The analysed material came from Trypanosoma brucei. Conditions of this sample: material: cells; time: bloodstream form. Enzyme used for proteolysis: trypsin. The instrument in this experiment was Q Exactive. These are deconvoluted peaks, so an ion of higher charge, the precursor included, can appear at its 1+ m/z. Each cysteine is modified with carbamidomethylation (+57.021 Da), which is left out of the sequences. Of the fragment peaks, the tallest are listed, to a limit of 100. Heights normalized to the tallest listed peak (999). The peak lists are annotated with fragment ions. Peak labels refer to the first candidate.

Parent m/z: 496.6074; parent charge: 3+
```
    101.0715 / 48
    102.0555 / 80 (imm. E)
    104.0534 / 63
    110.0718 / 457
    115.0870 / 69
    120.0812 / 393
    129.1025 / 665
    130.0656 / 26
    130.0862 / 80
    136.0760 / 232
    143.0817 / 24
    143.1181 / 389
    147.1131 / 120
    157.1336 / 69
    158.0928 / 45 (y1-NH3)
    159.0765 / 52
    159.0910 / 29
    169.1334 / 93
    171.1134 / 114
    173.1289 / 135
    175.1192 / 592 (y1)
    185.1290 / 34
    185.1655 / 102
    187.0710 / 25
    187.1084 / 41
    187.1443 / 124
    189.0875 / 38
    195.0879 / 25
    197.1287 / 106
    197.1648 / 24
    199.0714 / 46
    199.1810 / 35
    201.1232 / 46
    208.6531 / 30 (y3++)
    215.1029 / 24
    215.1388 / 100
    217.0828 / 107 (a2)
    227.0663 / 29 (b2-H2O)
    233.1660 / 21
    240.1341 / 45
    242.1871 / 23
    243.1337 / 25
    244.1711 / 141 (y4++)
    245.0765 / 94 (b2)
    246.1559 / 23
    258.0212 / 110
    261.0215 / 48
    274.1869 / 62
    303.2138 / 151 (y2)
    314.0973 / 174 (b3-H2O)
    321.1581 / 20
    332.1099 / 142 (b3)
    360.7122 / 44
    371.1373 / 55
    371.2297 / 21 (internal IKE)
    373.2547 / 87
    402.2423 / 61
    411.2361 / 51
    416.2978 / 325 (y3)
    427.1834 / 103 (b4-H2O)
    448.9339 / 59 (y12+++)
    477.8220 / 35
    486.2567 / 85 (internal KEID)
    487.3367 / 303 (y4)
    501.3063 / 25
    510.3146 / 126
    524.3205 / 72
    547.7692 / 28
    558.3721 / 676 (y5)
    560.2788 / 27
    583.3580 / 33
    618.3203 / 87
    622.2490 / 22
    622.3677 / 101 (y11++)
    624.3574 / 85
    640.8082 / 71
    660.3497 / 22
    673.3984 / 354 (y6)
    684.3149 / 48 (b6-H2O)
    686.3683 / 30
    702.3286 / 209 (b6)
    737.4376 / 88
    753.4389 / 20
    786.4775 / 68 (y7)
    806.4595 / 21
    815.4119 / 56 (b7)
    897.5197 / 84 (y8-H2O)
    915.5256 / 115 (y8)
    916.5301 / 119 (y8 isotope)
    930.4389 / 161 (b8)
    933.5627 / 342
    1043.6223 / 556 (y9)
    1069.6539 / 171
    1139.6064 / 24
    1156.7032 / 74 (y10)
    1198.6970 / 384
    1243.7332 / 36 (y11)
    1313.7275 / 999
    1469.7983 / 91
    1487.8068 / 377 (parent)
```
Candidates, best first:
1. [Formyl]-DTSIKEIDAALKR, 60%
2. DT[Formyl]SIKEIDAALKR, 25%
3. another sequence or form, 15%
The peaks do not settle the modification site.
Measured neutral mass: 1486.800 Da